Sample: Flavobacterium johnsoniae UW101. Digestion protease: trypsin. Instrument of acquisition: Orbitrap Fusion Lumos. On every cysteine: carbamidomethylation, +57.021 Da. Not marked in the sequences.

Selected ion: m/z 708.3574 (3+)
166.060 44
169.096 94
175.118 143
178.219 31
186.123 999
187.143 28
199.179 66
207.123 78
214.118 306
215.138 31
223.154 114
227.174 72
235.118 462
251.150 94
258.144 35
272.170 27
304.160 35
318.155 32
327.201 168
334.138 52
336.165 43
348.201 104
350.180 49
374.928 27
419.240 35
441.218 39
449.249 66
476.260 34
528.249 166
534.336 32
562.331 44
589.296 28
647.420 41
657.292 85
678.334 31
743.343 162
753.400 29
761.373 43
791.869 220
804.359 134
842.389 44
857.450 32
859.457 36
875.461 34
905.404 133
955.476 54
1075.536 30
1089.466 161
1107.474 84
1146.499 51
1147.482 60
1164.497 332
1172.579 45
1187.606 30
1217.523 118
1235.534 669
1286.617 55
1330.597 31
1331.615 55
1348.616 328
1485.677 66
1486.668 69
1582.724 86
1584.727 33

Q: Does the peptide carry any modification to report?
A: Yes, as follows: oxidation on W11.

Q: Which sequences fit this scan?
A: NVLLTPHIAGW(+15.99)TFESHER
Confidence: highly likely
Not ruled out: nothing close

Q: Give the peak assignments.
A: 175.118: y(1) +R; 304.160: y(2) +E; 441.218: y(3) +H; 528.249: y(4) +S; 657.292: y(5) +E; 804.359: y(6) +F; 905.404: y(7) +T; 1107.474: y(8) +W(+15.99); 1164.497: y(9) +G; 1235.534: y(10) +A; 1348.616: y(11) +I; 1485.677: y(12) +H; 743.343: y(12)^2+; 1582.724: y(13) +P; 791.869: y(13)^2+; 842.389: y(14)^2+ +T; 955.476: y(16)^2+ +LL; 214.118: b(2) +NV; 327.201: b(3) +L; 1089.466: y(8)-18; 1146.499: y(9)-18; 1147.482: y(9)-17; 1217.523: y(10)-18; 186.123: a(2); 187.143: int(LT-28); 199.179: int(LL-28); 207.123: int(PH-28); 215.138: int(LT); 223.154: int(HI-28); 227.174: int(LL); 235.118: int(PH); 251.150: int(HI); 318.155: int(TPH-18); 336.165: int(TPH); 348.201: int(PHI); 419.240: int(PHIA); 449.249: int(LTPH); 476.260: int(PHIAG); 678.334: int(PHIAGW(+15.99)); 1486.668: y(12) 13C